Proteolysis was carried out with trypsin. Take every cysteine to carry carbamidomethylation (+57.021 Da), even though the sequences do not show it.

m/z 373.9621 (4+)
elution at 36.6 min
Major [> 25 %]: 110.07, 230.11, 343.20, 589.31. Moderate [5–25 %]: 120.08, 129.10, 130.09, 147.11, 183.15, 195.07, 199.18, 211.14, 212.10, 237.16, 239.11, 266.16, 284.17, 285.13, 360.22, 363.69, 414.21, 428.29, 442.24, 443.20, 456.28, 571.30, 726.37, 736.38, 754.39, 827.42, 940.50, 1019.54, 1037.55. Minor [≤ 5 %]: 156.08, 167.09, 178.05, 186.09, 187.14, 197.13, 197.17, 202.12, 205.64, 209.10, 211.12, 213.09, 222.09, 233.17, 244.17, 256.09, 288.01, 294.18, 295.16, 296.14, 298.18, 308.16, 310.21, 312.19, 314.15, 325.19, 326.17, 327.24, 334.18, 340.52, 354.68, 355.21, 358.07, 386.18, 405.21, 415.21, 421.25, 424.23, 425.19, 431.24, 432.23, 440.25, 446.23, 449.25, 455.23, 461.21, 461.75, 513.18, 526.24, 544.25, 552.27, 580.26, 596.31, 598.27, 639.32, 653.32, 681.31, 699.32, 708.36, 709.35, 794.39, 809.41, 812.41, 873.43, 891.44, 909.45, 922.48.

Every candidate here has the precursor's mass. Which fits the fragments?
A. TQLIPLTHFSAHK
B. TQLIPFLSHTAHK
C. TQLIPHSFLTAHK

Option: A; peptide: TQLIPLTHFSAHK. Matched b and y ions stand at 15 for A, 8 for B and 8 for C.

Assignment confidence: 0.99
Ions assigned:
| m/z | ion |
|---|---|
| 120.08 | immonium F |
| 129.10 | y1-H2O |
| 130.09 | y1-NH3 |
| 147.11 | y1 |
| 183.15 | int IP-CO |
| 202.12 | a2 |
| 209.10 | int AH |
| 211.12 | int TH-CO |
| 211.14 | int IP |
| 212.10 | b2-H2O |
| 213.09 | b2-NH3 |
| 230.11 | b2 |
| 239.11 | int TH |
| 266.16 | y2-H2O |
| 284.17 | y2 |
| 294.18 | int PLT-H2O |
| 295.16 | y5²⁺ |
| 296.14 | int SAH |
| 312.19 | int PLT |
| 325.19 | b3-H2O |
| 326.17 | b3-NH3 |
| 343.20 | b3 |
| 354.68 | y6-H2O²⁺ |
| 355.21 | y3 |
| 363.69 | y6²⁺ |
| 386.18 | int THF |
| 405.21 | y7-H2O²⁺ |
| 414.21 | y7²⁺ |
| 424.23 | y4-H2O |
| 428.29 | a4 |
| 442.24 | y4 |
| 443.20 | int HFSA |
| 449.25 | int PLTH |
| 456.28 | b4 |
| 461.75 | y8-H2O²⁺ |
| 571.30 | y5-H2O |
| 589.31 | y5 |
| 708.36 | y6-H2O |
| 726.37 | y6 |
| 809.41 | y7-H2O |
| 827.42 | y7 |
| 922.48 | y8-H2O |
| 940.50 | y8 |
| 1019.54 | y9-H2O |
| 1037.55 | y9 |